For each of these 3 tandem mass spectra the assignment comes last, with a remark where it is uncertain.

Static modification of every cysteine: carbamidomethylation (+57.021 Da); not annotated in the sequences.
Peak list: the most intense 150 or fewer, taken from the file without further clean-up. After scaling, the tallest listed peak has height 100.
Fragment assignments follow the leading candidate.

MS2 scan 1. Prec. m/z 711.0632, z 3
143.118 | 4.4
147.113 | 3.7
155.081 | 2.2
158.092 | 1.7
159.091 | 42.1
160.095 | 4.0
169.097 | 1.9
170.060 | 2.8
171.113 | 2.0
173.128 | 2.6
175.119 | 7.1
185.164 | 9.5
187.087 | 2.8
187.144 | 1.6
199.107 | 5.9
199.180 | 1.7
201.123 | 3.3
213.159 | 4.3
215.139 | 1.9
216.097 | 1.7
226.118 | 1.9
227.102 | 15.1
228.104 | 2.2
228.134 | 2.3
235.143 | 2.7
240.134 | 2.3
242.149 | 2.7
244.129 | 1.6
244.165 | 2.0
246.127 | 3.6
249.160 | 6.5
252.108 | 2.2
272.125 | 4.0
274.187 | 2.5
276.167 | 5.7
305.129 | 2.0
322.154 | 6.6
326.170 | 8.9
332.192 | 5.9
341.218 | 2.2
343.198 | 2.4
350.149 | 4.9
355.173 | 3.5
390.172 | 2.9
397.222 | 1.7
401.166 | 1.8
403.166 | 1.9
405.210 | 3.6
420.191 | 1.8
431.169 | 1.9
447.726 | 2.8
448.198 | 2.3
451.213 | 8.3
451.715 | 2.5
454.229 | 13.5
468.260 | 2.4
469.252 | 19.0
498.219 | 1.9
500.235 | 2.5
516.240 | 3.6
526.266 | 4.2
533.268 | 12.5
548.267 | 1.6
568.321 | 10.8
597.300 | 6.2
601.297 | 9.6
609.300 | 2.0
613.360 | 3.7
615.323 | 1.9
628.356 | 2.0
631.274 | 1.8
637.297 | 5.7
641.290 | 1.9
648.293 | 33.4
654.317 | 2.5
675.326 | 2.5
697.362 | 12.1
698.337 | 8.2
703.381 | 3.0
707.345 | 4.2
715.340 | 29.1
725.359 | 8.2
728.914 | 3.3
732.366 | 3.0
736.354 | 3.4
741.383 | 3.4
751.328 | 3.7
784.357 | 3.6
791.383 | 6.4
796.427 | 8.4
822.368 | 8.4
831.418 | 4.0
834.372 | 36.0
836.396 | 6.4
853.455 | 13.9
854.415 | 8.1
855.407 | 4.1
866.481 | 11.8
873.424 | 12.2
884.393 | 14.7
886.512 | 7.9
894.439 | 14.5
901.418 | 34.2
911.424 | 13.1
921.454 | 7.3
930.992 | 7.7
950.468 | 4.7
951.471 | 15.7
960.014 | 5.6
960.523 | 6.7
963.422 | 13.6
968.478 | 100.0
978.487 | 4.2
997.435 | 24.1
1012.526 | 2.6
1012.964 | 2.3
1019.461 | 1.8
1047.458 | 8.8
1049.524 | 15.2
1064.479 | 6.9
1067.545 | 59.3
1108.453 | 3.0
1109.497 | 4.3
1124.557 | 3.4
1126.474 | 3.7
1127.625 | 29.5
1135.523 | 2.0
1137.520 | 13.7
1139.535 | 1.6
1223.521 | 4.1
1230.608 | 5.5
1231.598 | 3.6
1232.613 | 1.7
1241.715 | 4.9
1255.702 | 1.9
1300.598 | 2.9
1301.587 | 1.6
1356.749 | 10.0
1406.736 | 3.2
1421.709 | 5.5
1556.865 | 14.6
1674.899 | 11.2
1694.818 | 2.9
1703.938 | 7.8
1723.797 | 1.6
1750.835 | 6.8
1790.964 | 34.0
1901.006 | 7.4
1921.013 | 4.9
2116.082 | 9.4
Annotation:
175.119 → y1
274.187 → y2
613.360 → y5
1241.715 → y12
1356.749 → y13
1556.865 → y15
1703.938 → y16
1790.964 → y17
960.014 → y18(2+)
213.159 → b2
341.218 → b3
158.092 → y1-NH3
1901.006 → y18-H2O
185.164 → a2
960.523 → y18(2+) 13C
Matches: {"VLQSFTVDSSK(me)AGLAPLEVR": "35%"}

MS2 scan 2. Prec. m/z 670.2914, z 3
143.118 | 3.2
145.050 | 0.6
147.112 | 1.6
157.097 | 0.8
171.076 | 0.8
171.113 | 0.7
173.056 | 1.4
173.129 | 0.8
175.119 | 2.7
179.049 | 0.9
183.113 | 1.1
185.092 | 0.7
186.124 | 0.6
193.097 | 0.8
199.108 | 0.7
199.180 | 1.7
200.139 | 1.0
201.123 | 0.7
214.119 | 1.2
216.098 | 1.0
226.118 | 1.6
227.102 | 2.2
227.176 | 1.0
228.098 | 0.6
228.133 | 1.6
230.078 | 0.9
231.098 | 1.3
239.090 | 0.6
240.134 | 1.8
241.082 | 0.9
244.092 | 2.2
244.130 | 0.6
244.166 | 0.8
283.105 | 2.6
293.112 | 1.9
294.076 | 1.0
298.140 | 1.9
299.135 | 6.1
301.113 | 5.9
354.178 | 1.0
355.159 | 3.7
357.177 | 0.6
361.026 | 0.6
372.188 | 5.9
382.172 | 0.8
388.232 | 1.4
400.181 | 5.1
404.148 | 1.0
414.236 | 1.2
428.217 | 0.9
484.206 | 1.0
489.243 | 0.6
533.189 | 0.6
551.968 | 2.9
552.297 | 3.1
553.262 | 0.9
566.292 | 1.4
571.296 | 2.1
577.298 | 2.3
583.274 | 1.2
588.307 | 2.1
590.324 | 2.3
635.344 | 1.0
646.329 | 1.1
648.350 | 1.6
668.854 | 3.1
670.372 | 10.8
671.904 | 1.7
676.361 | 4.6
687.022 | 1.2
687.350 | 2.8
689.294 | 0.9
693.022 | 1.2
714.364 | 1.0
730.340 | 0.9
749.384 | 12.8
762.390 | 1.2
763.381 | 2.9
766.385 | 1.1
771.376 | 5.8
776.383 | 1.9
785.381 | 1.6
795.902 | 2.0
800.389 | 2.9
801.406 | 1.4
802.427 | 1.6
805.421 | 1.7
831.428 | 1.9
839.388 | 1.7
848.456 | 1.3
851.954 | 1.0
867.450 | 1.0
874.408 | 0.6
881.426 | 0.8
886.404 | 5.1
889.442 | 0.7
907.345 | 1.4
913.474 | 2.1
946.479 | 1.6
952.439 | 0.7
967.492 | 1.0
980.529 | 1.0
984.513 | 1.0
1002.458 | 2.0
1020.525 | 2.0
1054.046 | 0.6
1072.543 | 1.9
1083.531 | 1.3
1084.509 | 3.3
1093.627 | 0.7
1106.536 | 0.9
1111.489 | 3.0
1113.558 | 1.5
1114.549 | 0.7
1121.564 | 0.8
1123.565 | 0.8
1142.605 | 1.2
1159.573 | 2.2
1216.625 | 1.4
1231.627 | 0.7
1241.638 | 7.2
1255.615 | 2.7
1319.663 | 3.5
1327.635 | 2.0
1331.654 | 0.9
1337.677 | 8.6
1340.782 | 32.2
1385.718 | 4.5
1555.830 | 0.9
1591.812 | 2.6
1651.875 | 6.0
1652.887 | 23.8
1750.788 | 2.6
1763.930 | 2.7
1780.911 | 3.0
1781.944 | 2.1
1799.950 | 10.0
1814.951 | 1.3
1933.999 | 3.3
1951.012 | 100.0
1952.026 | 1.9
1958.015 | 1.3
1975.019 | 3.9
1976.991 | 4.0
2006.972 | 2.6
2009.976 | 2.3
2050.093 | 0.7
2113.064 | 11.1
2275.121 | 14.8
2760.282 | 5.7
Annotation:
175.119 → y1
388.232 → y3
714.364 → y5
771.376 → y6
886.404 → y7
1084.509 → y9
1327.635 → y11
1750.788 → y14
241.082 → b2-H2O
404.148 → b3-H2O
533.189 → b4-H2O
907.345 → b7-H2O
231.098 → a2
Matches: {"EEYEMKDPTN(deam)GYYNVR": "80%"}

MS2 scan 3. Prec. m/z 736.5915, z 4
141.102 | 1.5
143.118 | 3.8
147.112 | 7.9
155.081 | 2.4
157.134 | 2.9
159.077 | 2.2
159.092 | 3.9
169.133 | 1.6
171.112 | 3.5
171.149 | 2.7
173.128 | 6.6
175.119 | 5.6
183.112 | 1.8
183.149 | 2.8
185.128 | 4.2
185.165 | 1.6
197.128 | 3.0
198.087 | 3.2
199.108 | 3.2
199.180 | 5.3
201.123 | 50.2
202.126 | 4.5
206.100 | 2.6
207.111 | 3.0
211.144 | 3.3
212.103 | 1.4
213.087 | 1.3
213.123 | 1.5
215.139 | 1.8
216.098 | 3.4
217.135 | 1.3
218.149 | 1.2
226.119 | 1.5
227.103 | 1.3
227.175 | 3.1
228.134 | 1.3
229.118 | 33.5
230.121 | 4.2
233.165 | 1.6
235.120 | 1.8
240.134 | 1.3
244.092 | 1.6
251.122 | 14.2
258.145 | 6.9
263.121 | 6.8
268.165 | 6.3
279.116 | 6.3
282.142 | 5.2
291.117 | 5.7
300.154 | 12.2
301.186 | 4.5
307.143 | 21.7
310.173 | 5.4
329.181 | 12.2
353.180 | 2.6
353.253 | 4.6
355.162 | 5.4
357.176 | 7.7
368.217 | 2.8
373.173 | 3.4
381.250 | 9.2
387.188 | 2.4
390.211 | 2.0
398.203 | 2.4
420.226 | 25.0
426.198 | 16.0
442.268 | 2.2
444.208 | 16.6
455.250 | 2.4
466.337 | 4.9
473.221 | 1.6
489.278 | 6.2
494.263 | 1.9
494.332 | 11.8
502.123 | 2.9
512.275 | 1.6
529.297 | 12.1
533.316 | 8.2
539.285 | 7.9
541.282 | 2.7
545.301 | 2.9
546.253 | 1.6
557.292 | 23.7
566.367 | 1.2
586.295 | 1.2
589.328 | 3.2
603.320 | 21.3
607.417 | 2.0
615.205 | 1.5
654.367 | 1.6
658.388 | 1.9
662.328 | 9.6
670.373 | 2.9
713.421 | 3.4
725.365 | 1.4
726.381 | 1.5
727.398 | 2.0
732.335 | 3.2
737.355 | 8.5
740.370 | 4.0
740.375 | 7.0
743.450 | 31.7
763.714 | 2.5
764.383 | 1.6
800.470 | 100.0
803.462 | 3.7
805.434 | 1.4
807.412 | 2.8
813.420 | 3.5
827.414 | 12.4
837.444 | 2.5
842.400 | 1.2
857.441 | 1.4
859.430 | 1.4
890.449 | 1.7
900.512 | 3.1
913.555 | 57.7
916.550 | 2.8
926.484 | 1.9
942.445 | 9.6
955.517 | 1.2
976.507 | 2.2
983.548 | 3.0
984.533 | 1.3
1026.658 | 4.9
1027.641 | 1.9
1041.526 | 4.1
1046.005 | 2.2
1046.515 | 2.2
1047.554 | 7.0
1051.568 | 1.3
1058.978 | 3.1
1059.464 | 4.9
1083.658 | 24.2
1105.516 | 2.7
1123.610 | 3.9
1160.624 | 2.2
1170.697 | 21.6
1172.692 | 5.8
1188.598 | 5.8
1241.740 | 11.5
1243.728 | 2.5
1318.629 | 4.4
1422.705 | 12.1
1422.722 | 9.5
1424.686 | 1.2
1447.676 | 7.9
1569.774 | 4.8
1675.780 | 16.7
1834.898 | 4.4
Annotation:
175.119 → y1
390.211 → y3
489.278 → y4
603.320 → y5
740.375 → y6
827.414 → y7
942.445 → y8
229.118 → b2
357.176 → b3
1318.629 → b12
1447.676 → b13
1675.780 → b15
586.295 → y5-NH3
201.123 → a2
329.181 → a3
732.335 → precursor-NH3(4+)
202.126 → a2 13C
230.121 → b2 13C
Matches: {"VEQIAAIAQELNELDYYDSHNVNTR plus a calcium ion in place of two protons (+37.947 Da), site not determined": "90%"}

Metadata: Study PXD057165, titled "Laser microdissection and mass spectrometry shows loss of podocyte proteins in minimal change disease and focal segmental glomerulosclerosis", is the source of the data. Material from Homo sapiens was analysed. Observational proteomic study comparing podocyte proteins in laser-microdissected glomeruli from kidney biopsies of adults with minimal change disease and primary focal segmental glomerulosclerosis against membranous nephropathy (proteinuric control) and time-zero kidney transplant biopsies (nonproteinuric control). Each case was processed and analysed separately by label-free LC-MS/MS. Conditions of this sample: material: kidney glomeruli (laser-microdissected, FFPE biopsy); clinical group: membranous nephropathy. Protease for the digest: trypsin. The instrument in this experiment was Q Exactive.